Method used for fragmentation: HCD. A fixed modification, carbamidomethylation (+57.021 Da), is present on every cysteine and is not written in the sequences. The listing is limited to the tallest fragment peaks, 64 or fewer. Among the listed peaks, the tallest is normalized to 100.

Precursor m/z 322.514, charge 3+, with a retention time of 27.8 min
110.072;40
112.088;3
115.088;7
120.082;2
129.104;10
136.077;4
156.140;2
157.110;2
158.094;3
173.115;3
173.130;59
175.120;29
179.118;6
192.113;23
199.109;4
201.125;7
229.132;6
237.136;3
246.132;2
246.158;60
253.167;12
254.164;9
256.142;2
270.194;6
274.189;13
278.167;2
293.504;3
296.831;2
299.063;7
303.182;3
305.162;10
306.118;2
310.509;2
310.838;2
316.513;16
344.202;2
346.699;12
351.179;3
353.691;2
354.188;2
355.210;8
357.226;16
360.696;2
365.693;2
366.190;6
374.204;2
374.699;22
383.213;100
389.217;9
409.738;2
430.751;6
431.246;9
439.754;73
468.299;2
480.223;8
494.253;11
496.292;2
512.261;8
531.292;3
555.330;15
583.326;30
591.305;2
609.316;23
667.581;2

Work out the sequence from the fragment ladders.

Charge 3+ and m/z 322.514 put the neutral mass of the precursor at 964.520 Da.

The y series goes from the C-terminus, and its starting value is water plus a proton (19.018):
y1 175.120: +156.102 = R
y2 246.158: +71.038 = A
y3 383.213: +137.055 = H
y4 512.261: +129.048 = E
y5 609.316: +97.055 = P
From the last y ion up to MH+: 356.21 = a gap of unknown composition

b series, N-terminal end first, starting from the mass of a proton (1.007):
b2 201.125: +200.118 = a gap that could be L/I + S, or T + V
b3 357.226: +156.101 = R
b5 583.326: +226.100 = a gap that could be E + P
Delta (MH+ - H2O - last b): 364.19 = a gap of unknown composition

Result: (200.118 Da)RPEHAR, incomplete where a mass is shown.

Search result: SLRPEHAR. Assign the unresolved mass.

The gap of 200.118 is SL, calculated 200.116.
The peptide's calculated mass is 964.520 Da.

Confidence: 99%
Ion assignments:
immonium H	110.072
immonium R-NH3	112.088
y1-H2O	157.110
y1-NH3	158.094
a2	173.130
y1	175.120
b3^2+	179.118
y3^2+	192.113
b2	201.125
y2-NH3	229.132
y2	246.158
internal RP	254.164
internal LR	270.194
y7^3+	293.504
y5^2+	305.162
parent-H2O^3+	316.513
b3	357.226
b6^2+	360.696
y3-NH3	366.190
y6-H2O^2+	374.204
y6-NH3^2+	374.699
y3	383.213
y7-H2O^2+	430.751
y7-NH3^2+	431.246
y7^2+	439.754
y4-H2O	494.253
internal LRPE	496.292
y4	512.261
a5	555.330
b5	583.326
y5-H2O	591.305
y5	609.316